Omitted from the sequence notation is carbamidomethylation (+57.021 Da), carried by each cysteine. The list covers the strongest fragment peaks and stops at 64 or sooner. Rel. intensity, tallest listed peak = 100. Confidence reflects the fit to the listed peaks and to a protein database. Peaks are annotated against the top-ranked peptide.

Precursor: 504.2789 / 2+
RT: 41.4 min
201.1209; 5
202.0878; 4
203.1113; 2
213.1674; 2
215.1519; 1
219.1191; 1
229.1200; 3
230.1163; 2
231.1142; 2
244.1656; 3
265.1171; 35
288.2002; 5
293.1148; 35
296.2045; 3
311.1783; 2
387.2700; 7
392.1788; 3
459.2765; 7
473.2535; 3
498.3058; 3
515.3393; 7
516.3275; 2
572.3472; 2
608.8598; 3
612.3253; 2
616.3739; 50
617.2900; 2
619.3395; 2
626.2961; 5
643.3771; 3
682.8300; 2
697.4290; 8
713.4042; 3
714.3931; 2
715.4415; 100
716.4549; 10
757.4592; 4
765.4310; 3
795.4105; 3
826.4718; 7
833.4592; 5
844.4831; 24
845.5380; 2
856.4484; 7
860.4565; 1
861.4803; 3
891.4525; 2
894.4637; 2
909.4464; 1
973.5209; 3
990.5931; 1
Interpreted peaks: 201.1209 int. VT; 265.1171 a2; 288.2002 y2; 293.1148 b2; 387.2700 y3; 392.1788 b3; 498.3058 y4-NH3; 616.3739 y5; 697.4290 y6-H2O; 715.4415 y6; 826.4718 y7-H2O; 844.4831 y7
Suggested sequence: YEVTQVIR, probability 99%
PTMs: none
Elemental formula: C45H74N12O14
Calculated monoisotopic mass: 1006.5447 Da
Error: -1.5 ppm
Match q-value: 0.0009

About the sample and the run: Sampled organism(s): Oncorhynchus mykiss. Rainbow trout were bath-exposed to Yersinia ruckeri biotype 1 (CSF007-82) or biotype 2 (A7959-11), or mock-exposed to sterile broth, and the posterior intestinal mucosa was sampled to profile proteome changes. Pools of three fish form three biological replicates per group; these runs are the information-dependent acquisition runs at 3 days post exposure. The sample: material: posterior intestinal mucosa; treatment: Yersinia ruckeri biotype 2 (A7959-11) bath exposure; time: 3 days post exposure; extract: FASP tryptic digest. Digestion protease: trypsin. Mass spectrometer used: TripleTOF 5600.